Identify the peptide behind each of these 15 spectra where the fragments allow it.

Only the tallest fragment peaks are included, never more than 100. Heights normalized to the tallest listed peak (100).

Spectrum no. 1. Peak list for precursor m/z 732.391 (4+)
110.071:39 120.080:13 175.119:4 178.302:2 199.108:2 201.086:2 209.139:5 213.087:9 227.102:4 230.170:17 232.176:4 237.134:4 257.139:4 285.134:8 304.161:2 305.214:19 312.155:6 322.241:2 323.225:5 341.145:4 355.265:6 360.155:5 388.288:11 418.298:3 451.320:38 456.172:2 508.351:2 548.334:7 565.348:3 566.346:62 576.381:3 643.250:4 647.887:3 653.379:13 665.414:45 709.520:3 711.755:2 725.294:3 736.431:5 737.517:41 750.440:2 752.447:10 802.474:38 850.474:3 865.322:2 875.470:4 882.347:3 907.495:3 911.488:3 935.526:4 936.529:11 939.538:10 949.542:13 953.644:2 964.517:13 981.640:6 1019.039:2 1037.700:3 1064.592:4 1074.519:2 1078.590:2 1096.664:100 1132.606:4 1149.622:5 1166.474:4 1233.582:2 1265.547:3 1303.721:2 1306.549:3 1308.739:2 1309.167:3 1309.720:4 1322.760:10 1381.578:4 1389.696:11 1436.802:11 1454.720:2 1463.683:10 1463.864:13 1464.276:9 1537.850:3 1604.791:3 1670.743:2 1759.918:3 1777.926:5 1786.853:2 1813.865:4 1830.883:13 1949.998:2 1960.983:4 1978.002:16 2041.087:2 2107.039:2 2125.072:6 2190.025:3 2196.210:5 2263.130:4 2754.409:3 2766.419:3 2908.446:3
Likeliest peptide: [TMTpro]-K[TMTpro]PFDPENTEE[Dehydrated]AEFHVDK[TMTpro]
Conf.: 0.45
Also possible: [TMTpro]-K[TMTpro]PFDPENTE[Dehydrated]EAEFHVDK[TMTpro] (0.40)
The peaks do not settle the modification site.
Ions assigned under the best match:
y1	451.320
y2	566.346
y3	665.414
y4	802.474
y5	949.542
y6	1078.590
y7	1149.622
y9	1389.696
y11	1604.791
y13	1830.883
y16	2190.025
b1	737.517
b3	981.640
b4	1096.664
b6	1322.760
b7	1436.802
b8	1537.850
b10	1777.926
b12	1978.002
b13	2125.072
y2-H2O	548.334
y13-NH3	1813.865
b10-H2O	1759.918
b12-NH3	1960.983
a1	709.520
a3	953.644
a12	1949.998
internal-PE-CO	199.108
internal-AE	201.086
internal-HV-CO	209.139
internal-DP	213.087
internal-PE	227.102
internal-HV	237.134
internal-FH-CO	257.139
internal-FH	285.134
internal-PEN	341.145
internal-PFD	360.155
internal-DPEN	456.172
imm H	110.071
imm F	120.080
intact tag	305.214

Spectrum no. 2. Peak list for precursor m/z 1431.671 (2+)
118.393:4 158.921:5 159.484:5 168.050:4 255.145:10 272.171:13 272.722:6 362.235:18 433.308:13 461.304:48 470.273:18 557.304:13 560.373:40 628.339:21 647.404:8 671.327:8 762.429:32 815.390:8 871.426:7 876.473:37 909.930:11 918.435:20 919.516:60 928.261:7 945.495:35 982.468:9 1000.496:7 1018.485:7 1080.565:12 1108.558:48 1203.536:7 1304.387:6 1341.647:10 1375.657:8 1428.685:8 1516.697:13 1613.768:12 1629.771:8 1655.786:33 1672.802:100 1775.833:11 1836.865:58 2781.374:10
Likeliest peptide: [+304.2071]-GVVSDNC[+45.9877]YPFSGREQNEASPTPR picked at isotope +2
Conf.: 0.90
Ions assigned:
y2	272.171
y4	470.273
y5	557.304
y6	628.339
y8	871.426
y12	1341.647
y12++	671.327
y13	1428.685
y15	1672.802
y16++	918.435
b1	362.235
b2	461.304
b3	560.373
b4	647.404
b5	762.429
b6	876.473
y2-NH3	255.145
y15-NH3	1655.786
y16-NH3++	909.930
a2	433.308

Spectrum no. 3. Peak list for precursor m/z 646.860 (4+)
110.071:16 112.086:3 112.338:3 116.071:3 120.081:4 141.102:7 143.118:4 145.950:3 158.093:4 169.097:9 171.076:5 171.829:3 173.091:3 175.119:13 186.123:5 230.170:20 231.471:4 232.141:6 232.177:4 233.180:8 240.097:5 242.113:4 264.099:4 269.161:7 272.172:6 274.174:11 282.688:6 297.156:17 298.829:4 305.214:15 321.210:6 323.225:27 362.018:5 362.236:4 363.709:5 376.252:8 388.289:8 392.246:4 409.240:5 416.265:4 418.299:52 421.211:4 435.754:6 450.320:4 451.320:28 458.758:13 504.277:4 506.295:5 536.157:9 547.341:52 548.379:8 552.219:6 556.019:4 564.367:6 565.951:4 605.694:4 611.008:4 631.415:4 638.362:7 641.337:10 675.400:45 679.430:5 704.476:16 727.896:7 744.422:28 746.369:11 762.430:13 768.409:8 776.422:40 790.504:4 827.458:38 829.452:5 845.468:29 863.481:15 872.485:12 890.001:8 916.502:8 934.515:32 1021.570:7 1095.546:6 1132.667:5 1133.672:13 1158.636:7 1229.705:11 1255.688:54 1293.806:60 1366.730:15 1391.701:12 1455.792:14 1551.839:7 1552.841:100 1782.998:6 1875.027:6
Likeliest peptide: [TMTpro]-LEQSTAVPAQPHW[Oxidation]DK[TMTpro]PR
Conf.: 0.70
Also possible: anything else (0.30)
Ions assigned:
y1	175.119
y2	272.172
y3	704.476
y5	1021.570
y6	1158.636
y7	1255.688
y9++	727.896
y10	1551.839
y10++	776.422
b1	418.299
b2	547.341
b3	675.400
b4	762.430
b5	863.481
b6	934.515
y1-NH3	158.093
y8-NH3	1366.730
b4-H2O	744.422
b5-H2O	845.468
b6-H2O	916.502
internal-PA-CO	141.102
internal-PA	169.097
internal-TA	173.091
internal-PAQ	297.156
internal-PHW[Oxidation]D	552.219
imm H	110.071
imm R-NH3	112.086
intact tag	305.214

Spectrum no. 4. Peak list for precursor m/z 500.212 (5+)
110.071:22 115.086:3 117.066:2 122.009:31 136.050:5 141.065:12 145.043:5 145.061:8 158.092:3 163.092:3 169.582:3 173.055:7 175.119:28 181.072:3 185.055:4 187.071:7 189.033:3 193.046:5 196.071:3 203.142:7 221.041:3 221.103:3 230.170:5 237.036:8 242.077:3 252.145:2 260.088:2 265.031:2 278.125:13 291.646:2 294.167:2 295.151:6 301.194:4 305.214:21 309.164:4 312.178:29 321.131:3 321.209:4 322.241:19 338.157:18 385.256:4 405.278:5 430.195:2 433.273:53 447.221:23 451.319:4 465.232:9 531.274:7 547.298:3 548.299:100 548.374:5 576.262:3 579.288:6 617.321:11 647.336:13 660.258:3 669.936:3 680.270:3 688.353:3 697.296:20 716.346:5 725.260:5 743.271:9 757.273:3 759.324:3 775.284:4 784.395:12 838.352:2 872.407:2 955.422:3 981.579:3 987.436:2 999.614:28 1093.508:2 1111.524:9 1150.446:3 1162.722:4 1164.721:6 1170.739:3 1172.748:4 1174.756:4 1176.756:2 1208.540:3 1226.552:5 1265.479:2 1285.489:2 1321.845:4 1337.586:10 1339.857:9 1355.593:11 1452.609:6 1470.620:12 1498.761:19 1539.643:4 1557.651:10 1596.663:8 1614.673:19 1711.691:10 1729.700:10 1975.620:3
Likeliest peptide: [+304.2071]-QDC[+45.9877]ADGSDEDRVLC[+45.9877]EH[+15.9949]HR
Conf.: 0.40
Also possible: anything else (0.60)
Ions assigned:
y1	175.119
y2	312.178
y3	465.232
y5	743.271
y7	955.422
y8	1111.524
y9	1226.552
y10	1355.593
y11	1470.620
y12	1557.651
y13	1614.673
y14	1729.700
b1	433.273
b2	548.299
b3	697.296
y1-NH3	158.092
y2-H2O	294.167
y2-NH3	295.151
y3-H2O	447.221
y4-H2O	576.262
y5-H2O	725.260
y6-H2O	838.352
y8-H2O	1093.508
y9-H2O	1208.540
y10-H2O	1337.586
y11-H2O	1452.609
y12-H2O	1539.643
y13-H2O	1596.663
y14-H2O	1711.691
b2-NH3	531.274
b3-NH3	680.270
a1	405.278
internal-GS-CO	117.066
internal-GS	145.061
internal-DG	173.055
internal-AD	187.071
internal-C[+45.9877]A-CO	193.046
internal-C[+45.9877]A	221.041
internal-DC[+45.9877]-CO	237.036
internal-DGS-H2O	242.077
internal-DGS	260.088
internal-DC[+45.9877]	265.031
imm H	110.071
intact tag	305.214

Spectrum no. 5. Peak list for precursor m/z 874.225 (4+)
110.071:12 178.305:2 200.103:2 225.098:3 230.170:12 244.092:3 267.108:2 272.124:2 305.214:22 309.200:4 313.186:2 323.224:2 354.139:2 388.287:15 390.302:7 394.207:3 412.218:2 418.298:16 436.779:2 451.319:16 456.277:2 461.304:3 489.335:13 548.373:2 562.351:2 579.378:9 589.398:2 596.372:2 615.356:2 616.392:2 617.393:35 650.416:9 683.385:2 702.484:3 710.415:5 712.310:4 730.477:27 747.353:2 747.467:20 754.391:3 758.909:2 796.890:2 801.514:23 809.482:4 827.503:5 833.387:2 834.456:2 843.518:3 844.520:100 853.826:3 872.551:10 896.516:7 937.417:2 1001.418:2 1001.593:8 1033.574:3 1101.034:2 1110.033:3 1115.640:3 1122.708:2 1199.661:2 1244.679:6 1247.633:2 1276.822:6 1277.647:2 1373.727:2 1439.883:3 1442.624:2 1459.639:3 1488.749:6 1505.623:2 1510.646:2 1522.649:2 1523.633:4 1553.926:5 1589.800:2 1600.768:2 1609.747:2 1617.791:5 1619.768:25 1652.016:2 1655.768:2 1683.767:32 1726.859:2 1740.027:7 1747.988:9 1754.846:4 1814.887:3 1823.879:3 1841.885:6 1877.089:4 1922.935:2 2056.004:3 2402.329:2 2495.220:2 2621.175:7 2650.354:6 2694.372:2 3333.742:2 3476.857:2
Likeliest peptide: [TMTpro]-LAQIAAENEEDEHSVNYK[TMTpro]PPAQK[TMTpro]
Conf.: 0.99
Ions assigned:
y1	451.319
y2	579.378
y3	650.416
y4	747.467
y5	844.520
y6	1276.822
y7	1439.883
y8	1553.926
y10	1740.027
y11	1877.089
b1	418.298
b2	489.335
b3	617.393
b4	730.477
b5	801.514
b6	872.551
b7	1001.593
b8	1115.640
b9	1244.679
b10	1373.727
b11	1488.749
b12	1617.791
b13	1754.846
b14	1841.885
b18	2650.354
y2-NH3	562.351
b12-NH3	1600.768
b14-H2O	1823.879
b15-H2O	1922.935
a1	390.302
a3	589.398
a4	702.484
a12	1589.800
a13	1726.859
internal-AQ	200.103
internal-HS	225.098
internal-EN	244.092
internal-EH	267.108
internal-AAE	272.124
internal-AQI	313.186
internal-EHS	354.139
internal-PPAQ	394.207
internal-YK[TMTpro]	596.372
internal-NYK[TMTpro]	710.415
internal-VNYK[TMTpro]	809.482
imm H	110.071
intact tag	305.214

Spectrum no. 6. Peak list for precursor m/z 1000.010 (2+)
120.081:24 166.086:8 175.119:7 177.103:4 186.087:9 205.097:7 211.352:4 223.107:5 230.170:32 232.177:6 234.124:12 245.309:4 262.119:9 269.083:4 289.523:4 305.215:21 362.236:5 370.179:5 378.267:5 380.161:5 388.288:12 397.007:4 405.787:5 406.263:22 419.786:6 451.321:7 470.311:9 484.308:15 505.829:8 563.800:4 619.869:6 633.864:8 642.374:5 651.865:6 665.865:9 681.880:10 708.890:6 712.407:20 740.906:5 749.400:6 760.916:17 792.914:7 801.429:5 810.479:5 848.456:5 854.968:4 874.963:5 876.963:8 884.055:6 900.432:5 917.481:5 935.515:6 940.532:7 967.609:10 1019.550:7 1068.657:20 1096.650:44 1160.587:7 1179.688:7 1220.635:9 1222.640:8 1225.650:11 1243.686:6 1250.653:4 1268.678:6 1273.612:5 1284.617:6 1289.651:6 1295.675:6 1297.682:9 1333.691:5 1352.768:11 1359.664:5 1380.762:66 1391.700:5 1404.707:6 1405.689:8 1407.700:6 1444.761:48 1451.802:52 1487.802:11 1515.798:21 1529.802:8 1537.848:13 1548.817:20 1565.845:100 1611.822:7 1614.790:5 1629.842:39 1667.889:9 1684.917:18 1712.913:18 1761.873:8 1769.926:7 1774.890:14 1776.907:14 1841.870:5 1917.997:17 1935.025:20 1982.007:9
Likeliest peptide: [TMTpro]-TK[TMTpro]EEM[Oxidation]SNANFGF
Conf.: 0.99
Ions assigned:
y1	166.086
y2	223.107
y3	370.179
b1	406.263
b3	967.609
b4	1096.650
b5	1243.686
b6++	665.865
b7	1444.761
b8	1515.798
b9	1629.842
b10	1776.907
y2-H2O	205.097
b5-CH4SO	1179.688
b7-CH4SO	1380.762
b8-CH4SO	1451.802
b8-H2O++	749.400
b9-CH4SO	1565.845
b9-H2O	1611.822
b10-CH4SO	1712.913
b11-CH4SO	1769.926
a1	378.267
a4	1068.657
a8	1487.802
imm F	120.081
intact tag	305.215

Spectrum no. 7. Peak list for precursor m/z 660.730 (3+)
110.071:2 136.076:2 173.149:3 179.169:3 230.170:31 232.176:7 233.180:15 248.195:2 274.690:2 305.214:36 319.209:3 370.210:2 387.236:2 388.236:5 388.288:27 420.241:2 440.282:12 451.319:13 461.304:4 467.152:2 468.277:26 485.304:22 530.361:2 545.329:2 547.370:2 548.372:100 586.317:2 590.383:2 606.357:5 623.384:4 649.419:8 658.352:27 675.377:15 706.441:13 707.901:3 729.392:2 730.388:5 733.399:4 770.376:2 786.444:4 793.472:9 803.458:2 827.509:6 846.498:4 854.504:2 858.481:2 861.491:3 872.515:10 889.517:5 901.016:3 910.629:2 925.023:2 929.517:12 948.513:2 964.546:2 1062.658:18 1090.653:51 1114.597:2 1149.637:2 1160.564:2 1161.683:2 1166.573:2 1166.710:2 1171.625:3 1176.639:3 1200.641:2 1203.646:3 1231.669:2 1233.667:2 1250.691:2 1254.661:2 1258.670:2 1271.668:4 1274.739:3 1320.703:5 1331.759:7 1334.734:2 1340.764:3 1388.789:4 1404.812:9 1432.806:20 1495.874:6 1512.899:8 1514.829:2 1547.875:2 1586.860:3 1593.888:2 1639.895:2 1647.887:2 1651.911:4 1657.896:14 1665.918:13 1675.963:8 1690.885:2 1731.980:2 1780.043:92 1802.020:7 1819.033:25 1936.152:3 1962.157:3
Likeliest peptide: [TMTpro]-YW[Trp->Kynurenin]K[TMTpro]PSGTPK[TMTpro]
Conf.: 0.90
Ions assigned:
y1	451.319
y2	548.372
y2++	274.690
y3	649.419
y4	706.441
y5	793.472
y8	1512.899
b1	468.277
b2	658.352
b3	1090.653
b5	1274.739
b6	1331.759
b7	1432.806
y2-H2O	530.361
y5-H2O++	388.236
y6-H2O	872.515
y8-NH3	1495.874
b7-H2O++	707.901
a1	440.282
a3	1062.658
a7	1404.812
internal-W[Trp->Kynurenin]K[TMTpro]	623.384
imm Y	136.076
intact tag	305.214

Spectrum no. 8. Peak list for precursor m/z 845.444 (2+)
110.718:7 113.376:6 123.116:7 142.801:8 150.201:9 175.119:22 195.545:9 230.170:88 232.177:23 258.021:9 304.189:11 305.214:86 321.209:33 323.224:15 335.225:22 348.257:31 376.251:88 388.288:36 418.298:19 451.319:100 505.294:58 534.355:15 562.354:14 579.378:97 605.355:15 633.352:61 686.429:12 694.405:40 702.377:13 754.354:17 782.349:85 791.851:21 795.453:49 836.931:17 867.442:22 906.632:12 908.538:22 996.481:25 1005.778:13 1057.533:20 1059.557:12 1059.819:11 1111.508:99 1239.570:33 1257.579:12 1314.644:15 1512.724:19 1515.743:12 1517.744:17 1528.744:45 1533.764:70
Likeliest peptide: [+304.2071]-AEQC[+45.9877]ITDQK[+304.2071]
Conf.: 0.90
Ions assigned:
y1	451.319
y2	579.378
y3	694.405
y4	795.453
y5	908.538
y6	1057.533
y8	1314.644
b1	376.251
b2	505.294
b3	633.352
b4	782.349
b6	996.481
b7	1111.508
b8	1239.570
y2-NH3	562.354
a1	348.257
a3	605.355
a4	754.354
prec-NH3++	836.931
intact tag	305.214

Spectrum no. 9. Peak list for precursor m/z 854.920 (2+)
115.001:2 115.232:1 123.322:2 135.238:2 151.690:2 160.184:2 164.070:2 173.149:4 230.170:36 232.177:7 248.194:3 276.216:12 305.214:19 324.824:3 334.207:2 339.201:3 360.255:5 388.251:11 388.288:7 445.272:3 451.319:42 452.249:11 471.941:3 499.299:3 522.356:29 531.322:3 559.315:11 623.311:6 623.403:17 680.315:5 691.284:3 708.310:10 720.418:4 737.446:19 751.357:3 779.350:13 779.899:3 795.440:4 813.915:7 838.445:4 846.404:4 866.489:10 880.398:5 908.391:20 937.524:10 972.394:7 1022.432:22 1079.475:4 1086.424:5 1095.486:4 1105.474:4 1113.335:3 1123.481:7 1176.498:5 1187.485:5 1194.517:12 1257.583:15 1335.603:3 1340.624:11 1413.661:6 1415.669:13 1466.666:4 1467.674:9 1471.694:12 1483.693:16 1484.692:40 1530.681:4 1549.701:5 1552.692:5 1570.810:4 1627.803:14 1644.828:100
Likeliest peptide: [+304.2071]-M[+15.9949]GNC[+45.9877]AENTAK[+304.2071]
Conf.: 0.90
Ions assigned:
y1	451.319
y2	522.356
y3	623.403
y4	737.446
y5	866.489
y6	937.524
y9	1257.583
b1	452.249
b3	623.311
b6	972.394
b7	1086.424
b8	1187.485
y4-NH3	720.418
b2-CH4SO	445.272
b3-CH4SO	559.315
b4-CH4SO	708.310
b5-CH4SO	779.350
b6-CH4SO	908.391
b7-CH4SO	1022.432
b8-CH4SO	1123.481
b9-CH4SO	1194.517
prec-NH3++	846.404
intact tag	305.214

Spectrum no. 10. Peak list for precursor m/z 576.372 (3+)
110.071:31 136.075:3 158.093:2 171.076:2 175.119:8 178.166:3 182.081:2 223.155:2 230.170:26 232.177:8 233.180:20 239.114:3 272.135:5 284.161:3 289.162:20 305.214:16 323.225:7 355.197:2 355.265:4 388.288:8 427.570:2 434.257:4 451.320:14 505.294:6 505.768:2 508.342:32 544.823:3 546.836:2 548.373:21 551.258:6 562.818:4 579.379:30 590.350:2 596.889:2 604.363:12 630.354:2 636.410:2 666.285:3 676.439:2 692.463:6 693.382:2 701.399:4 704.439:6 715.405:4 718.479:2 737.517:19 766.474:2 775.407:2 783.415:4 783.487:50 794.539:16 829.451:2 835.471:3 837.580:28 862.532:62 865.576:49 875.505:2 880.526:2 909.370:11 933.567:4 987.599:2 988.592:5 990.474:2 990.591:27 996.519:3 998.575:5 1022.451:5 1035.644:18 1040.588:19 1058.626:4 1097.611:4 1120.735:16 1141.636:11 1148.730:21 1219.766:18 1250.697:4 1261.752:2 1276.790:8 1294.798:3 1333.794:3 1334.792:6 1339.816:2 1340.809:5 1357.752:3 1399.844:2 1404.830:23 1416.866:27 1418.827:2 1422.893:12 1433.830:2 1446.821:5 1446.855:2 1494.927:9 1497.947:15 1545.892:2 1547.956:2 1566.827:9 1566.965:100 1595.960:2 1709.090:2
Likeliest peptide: [TMTpro]-K[TMTpro]GAP[Oxidation]GLAGK[TMTpro]
Conf.: 0.75
Also possible: anything else (0.25)
Ions assigned:
y1	451.320
y2	508.342
y3	579.379
y4	692.463
y6	862.532
y7	933.567
y8	990.591
b1	737.517
b2	794.539
b3	865.576
b5	1035.644
b6	1148.730
b7	1219.766
b8	1276.790
a3	837.580
a6	1120.735
internal-P[Oxidation]GL	284.161
internal-AP[Oxidation]GL	355.197
intact tag	305.214

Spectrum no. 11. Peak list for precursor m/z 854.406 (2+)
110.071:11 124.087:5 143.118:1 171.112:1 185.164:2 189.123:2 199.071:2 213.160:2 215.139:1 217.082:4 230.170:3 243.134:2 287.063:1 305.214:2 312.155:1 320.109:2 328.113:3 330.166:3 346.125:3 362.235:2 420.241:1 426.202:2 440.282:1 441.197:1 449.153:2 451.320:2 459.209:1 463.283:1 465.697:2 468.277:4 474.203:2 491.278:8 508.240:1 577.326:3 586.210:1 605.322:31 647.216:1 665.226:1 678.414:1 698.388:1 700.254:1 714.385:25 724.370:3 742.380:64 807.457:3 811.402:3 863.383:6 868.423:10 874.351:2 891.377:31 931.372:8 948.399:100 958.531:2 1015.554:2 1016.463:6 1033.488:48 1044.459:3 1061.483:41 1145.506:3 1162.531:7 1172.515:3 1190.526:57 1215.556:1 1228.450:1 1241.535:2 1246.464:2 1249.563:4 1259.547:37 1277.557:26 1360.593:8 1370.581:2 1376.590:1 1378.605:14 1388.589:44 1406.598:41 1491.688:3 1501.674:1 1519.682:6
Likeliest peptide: [+304.2071]-GENHC[+45.9877]GIESEIVA
Conf.: 0.90
Ions assigned:
y2	189.123
b1	362.235
b2	491.278
b3	605.322
b4	742.380
b5	891.377
b6	948.399
b7	1061.483
b8	1190.526
b9	1277.557
b10	1406.598
b11	1519.682
y2-H2O	171.112
b4-H2O	724.370
b5-NH3	874.351
b6-NH3	931.372
b6-H2O++	465.697
b7-NH3	1044.459
b8-H2O	1172.515
b9-H2O	1259.547
b10-H2O	1388.589
b11-H2O	1501.674
a2	463.283
a3	577.326
a4	714.385
a5	863.383
a7	1033.488
a8	1162.531
a9	1249.563
a10	1378.605
a11	1491.688
internal-IV-CO	185.164
internal-ES-H2O	199.071
internal-IV	213.160
internal-IE-CO	215.139
internal-ES	217.082
internal-IE	243.134
internal-HC[+45.9877]	287.063
internal-IES-H2O	312.155
internal-C[+45.9877]GI	320.109
internal-ESE-H2O	328.113
internal-IES	330.166
internal-ESE	346.125
internal-C[+45.9877]GIE	449.153
internal-IESE	459.209
imm H	110.071
intact tag	305.214

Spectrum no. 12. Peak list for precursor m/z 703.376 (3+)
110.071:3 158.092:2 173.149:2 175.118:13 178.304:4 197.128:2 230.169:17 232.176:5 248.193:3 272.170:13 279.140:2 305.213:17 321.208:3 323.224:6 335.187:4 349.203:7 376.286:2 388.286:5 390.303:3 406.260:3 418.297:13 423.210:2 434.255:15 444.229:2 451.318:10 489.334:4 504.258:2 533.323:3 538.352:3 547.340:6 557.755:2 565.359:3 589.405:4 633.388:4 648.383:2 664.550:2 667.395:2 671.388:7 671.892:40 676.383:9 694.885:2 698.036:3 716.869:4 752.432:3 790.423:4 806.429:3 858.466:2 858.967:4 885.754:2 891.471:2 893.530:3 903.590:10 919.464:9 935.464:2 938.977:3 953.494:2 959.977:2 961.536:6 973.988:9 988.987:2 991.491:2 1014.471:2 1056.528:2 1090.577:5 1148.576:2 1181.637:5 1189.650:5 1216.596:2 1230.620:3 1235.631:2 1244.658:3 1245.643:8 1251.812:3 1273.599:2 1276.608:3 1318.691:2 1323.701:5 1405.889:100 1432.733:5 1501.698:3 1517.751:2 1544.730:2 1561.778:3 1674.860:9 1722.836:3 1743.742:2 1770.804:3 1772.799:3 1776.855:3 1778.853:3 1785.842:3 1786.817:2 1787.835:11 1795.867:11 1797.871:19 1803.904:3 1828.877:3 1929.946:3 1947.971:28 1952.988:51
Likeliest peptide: [TMTpro]-ELENEVEN[Ammonia-loss]EQK[TMTpro]R
Conf.: 0.40
Also possible: [TMTpro]-ELENEVENEQ[Ammonia-loss]K[TMTpro]R (0.30); anything else (0.30)
The peaks do not settle the modification site.
Ions assigned under the best match:
y1	175.118
y5	961.536
y6	1090.577
y7	1189.650
y8	1318.691
y9	1432.733
y9++	716.869
y10	1561.778
y11	1674.860
b1	434.255
b2	547.340
b3	676.383
b4	790.423
b5	919.464
b10	1501.698
y1-NH3	158.092
y2-H2O	589.405
a1	406.260
a3	648.383
a5	891.471
intact tag	305.213

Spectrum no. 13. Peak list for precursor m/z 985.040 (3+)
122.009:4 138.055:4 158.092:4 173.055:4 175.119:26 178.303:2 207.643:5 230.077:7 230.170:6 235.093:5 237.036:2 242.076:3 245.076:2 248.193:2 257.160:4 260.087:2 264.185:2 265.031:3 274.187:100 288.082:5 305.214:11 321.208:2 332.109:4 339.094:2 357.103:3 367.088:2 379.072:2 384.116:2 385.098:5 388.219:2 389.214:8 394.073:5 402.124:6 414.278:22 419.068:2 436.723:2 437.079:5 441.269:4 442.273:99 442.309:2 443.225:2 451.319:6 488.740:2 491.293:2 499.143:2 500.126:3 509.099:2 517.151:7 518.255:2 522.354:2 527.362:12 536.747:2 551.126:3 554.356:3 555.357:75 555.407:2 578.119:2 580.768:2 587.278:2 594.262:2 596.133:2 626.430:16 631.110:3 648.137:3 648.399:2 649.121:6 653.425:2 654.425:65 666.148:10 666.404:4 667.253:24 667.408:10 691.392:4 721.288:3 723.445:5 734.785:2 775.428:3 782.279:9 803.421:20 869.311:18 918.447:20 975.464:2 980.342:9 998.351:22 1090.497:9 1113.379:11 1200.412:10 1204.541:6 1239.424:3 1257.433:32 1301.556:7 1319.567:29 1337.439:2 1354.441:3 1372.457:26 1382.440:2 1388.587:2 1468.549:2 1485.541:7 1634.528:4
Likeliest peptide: [+304.2071]-HLVC[+45.9877]N[+0.9840]GDNDC[+45.9877]LDGSDESDC[+45.9877]EDVR
Conf.: 0.90
Ions assigned:
y1	175.119
y2	274.187
y3	389.214
y4	518.255
y5	667.253
y6	782.279
y7	869.311
y8	998.351
y9	1113.379
y10	1200.412
y11	1257.433
y12	1372.457
y13	1485.541
y14	1634.528
b1	442.273
b2	555.357
b3	654.425
b4	803.421
b5	918.447
b6	975.464
b7	1090.497
b8	1204.541
b9	1319.567
b10++	734.785
y1-NH3	158.092
y2-NH3	257.160
y8-H2O	980.342
y11-H2O	1239.424
y12-H2O	1354.441
b7-H2O++	536.747
b8-NH3++	594.262
b9-H2O	1301.556
a1	414.278
a2	527.362
a3	626.430
a4	775.428
internal-N[+0.9840]G	173.055
internal-DN	230.077
internal-C[+45.9877]N[+0.9840]-CO	237.036
internal-DGS-H2O	242.076
internal-DE	245.076
internal-DGS	260.087
internal-C[+45.9877]N[+0.9840]	265.031
internal-N[+0.9840]GD	288.082
internal-SDE	332.109
internal-NDC[+45.9877]	379.072
internal-DC[+45.9877]E	394.073
internal-N[+0.9840]GDN	402.124
internal-C[+45.9877]N[+0.9840]GD	437.079
internal-DC[+45.9877]ED	509.099
intact tag	305.214

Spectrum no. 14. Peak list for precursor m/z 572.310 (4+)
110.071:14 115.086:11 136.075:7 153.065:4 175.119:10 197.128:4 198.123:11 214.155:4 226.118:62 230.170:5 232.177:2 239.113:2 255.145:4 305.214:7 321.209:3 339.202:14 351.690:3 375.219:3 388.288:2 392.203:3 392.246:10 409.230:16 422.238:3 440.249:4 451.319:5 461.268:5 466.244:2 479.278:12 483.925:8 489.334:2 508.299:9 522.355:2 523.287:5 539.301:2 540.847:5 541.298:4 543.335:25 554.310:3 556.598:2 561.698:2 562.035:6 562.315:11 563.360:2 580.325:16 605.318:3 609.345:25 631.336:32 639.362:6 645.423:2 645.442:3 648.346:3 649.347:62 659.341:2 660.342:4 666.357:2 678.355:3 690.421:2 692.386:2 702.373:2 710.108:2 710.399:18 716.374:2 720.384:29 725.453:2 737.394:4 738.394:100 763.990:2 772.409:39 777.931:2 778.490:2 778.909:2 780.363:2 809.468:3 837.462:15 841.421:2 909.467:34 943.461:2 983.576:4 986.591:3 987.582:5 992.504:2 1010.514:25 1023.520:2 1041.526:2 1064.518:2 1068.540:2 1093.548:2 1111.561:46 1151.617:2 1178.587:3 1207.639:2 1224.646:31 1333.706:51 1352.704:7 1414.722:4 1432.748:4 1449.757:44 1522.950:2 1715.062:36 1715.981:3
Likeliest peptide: [TMTpro]-SSTSAVPQITTHYTVHPR
Conf.: 0.99
Ions assigned:
y1	175.119
y3	409.230
y4	508.299
y5	609.345
y6	772.409
y7	909.467
y8	1010.514
y9	1111.561
y10	1224.646
y11	1352.704
y12	1449.757
y12+++	483.925
b1	392.246
b2	479.278
b3	580.325
b5	738.394
b6	837.462
y2-NH3	255.145
y3-NH3	392.203
y8-H2O	992.504
y9-H2O	1093.548
y12-H2O++	716.374
b2-H2O	461.268
b3-H2O	562.315
b4-H2O	649.347
b5-H2O	720.384
a5	710.399
a6	809.468
internal-VP	197.128
internal-PQ-CO	198.123
internal-PQ	226.118
internal-TH	239.113
internal-PQI	339.202
internal-PQIT	440.249
internal-PQITT	541.298
internal-PQITTH	678.355
imm H	110.071
imm Y	136.075
intact tag	305.214

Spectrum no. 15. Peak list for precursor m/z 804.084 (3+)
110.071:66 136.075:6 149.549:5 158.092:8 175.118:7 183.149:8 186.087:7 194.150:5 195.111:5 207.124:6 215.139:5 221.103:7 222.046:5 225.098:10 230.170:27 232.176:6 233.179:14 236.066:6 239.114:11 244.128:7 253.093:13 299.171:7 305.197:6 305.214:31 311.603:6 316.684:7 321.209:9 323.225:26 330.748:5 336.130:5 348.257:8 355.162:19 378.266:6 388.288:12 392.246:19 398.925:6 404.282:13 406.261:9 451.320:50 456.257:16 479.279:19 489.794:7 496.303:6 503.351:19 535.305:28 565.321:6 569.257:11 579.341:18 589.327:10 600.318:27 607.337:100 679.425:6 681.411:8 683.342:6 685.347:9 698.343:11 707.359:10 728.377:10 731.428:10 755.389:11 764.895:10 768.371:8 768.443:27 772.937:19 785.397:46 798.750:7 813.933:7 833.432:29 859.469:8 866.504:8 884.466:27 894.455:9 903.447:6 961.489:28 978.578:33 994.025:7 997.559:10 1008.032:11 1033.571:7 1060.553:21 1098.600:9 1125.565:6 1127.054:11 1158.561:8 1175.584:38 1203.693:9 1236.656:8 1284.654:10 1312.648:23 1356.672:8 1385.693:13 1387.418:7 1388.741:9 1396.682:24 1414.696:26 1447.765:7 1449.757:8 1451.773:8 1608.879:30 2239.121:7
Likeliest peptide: [+304.2071]-SSQPEQVDHTLVGQC[+45.9877]K[+304.2071]
Conf.: 0.90
Ions assigned:
y1	451.320
y2	600.318
y3	728.377
y4	785.397
y5	884.466
y6	997.559
y7	1098.600
y10	1449.757
b1	392.246
b2	479.279
b3	607.337
b5	833.432
b6	961.489
b7	1060.553
b8	1175.584
b9	1312.648
y4-NH3	768.371
b3-H2O	589.327
b8-NH3	1158.561
b10-H2O++	698.343
a3	579.341
a9	1284.654
internal-GQ-CO	158.092
internal-GQ	186.087
internal-TL	215.139
internal-HT-H2O	221.103
internal-DH-CO	225.098
internal-HT	239.114
internal-DH	253.093
internal-QPE	355.162
internal-PEQVD	569.257
imm H	110.071
intact tag	305.214

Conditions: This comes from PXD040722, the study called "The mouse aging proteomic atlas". Taxonomy: Mus musculus. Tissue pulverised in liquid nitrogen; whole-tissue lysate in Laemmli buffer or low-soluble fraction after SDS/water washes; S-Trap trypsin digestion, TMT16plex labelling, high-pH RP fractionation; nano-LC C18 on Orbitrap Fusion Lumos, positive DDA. Enzyme used for proteolysis: trypsin. Which instrument? Orbitrap Fusion Lumos.